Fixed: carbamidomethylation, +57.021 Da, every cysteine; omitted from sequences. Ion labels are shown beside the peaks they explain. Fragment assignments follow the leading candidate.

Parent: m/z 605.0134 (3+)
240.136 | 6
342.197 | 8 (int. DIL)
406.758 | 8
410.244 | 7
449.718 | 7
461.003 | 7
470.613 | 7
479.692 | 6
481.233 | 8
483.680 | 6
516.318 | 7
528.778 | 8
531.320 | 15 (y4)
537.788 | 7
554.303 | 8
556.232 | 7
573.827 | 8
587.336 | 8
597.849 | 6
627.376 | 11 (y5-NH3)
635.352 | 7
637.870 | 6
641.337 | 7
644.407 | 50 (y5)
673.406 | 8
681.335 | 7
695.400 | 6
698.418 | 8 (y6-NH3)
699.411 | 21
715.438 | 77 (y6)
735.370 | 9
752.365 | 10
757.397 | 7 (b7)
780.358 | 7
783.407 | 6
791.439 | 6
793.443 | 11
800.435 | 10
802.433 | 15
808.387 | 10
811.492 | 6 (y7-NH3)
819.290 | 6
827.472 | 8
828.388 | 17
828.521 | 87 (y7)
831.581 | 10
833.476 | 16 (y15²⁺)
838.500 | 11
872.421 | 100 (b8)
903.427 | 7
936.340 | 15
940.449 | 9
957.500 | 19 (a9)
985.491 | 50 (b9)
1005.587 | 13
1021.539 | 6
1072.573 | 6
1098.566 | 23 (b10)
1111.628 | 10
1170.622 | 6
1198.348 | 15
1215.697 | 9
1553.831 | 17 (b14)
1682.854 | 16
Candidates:
- FTRPPTGDILAIDRIK	very high
Share of listed intensity explained: 54%; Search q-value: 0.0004; Residues whose order the peaks leave open: T2-G7, D13-R14, I15-K16

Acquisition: Cleaved with trypsin. Source instrument: timsTOF Pro.